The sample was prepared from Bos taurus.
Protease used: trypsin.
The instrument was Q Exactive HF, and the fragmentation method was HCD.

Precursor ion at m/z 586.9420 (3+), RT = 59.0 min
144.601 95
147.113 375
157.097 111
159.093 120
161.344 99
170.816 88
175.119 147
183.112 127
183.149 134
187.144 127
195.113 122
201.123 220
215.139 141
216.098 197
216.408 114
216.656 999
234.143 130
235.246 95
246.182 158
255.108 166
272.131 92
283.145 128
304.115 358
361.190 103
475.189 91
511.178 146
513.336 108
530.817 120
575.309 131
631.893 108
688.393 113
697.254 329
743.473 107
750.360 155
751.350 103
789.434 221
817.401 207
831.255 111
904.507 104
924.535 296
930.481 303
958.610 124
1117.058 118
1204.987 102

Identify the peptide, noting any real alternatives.
#1 DHEEWIC(cam)TINNISK, probability 0.99

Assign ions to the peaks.
  147.113 y1
  159.093 immonium W
  234.143 y2
  511.178 b4
  575.309 y5
  688.393 y6
  697.254 b5
  789.434 y7

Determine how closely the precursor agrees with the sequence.
Theoretical m/z = 586.9420, thus error = -0.1 ppm.